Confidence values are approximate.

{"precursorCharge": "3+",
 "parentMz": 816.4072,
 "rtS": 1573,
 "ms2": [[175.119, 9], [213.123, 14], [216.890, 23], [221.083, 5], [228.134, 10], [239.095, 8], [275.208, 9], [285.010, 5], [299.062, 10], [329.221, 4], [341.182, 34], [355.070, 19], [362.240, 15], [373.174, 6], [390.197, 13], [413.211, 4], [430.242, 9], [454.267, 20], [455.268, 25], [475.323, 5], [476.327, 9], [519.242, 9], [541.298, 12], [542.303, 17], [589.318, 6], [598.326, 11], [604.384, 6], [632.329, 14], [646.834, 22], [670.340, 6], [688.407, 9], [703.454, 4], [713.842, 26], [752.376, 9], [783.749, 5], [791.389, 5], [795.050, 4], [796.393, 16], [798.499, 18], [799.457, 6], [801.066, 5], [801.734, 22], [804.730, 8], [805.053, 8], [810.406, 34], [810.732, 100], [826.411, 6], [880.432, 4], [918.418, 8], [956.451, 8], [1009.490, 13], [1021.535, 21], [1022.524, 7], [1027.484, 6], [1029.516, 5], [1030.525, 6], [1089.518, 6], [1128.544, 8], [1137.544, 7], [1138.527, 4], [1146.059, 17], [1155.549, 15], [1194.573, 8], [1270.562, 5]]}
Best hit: RIYTTALSDRDQAGSSTGHPASR
Estimated confidence: 0.90
PTMs: none | Chemical formula: C100H163N35O37 | Error: +2.0 ppm | Matched intensity: 40% | Bond coverage: 9 of 22 | Observed mass: 2446.200 Da | Order not fixed by the main ion series: Y3-D9, G14-H19, P20-S22
Ions assigned:
  175.119 y1
  430.242 y4
  956.451 y10
  1027.484 y11
  1155.549 y12
  1270.562 y13
  713.842 y14^2+
  1089.518 y21^2+
  1146.059 y22^2+
  1021.535 b9
  589.318 b10^2+
  646.834 b11^2+
  1009.490 b19^2+
  413.211 y4-NH3
  1137.544 y12-H2O
  1138.527 y12-NH3
  1128.544 b22-NH3^2+
  810.406 precursor-H2O^3+
  810.732 precursor-NH3^3+

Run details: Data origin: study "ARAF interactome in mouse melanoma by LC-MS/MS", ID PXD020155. Sample: Mus musculus. Experimental condition: strain: NRAS-mutated mouse melanoma cells; material: cultured melanoma cells; medium: HAM F-12 with 10% fetal bovine serum; extract: anti-ARAF immunoprecipitation, on-bead tryptic digest. Proteolysis was carried out with trypsin. The instrument was Q Exactive HF-X, and the fragmentation method was HCD.